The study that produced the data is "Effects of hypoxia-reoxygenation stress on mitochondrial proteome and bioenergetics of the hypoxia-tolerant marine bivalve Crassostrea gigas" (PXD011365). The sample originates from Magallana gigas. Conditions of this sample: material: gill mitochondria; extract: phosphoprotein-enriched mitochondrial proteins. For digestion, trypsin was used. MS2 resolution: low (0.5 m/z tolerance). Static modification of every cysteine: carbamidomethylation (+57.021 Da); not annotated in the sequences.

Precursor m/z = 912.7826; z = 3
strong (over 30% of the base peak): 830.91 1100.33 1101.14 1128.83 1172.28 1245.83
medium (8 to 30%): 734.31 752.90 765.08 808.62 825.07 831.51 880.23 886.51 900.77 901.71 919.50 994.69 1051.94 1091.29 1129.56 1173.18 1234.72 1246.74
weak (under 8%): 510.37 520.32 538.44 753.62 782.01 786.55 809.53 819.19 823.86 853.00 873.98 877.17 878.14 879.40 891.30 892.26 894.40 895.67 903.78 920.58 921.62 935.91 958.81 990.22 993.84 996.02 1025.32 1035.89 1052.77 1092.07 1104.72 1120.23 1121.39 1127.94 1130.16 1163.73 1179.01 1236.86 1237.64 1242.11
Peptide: VFFSGPN[+0.9840]GNTVSPFHDIPLFANTEK - 65% / VFFSGPNGN[+0.9840]TVSPFHDIPLFANTEK - 20% / none of these - 15%
Neutral mass: 2735.326 Da
Peak labels for the first candidate:
  520.32 b5-H2O
  538.44 b5
  752.90 y21+++
  765.08 y13++
  808.62 y14++
  830.91 y23+++
  853.00 b16++
  900.77 b17-H2O++ or b17-NH3++
  919.50 y8
  920.58 y8 isotope
  1051.94 y19++
  1091.29 y20-H2O++
  1100.33 y20++
  1128.83 y21++
  1129.56 y10-H2O
  1172.28 y22++
  1245.83 y23++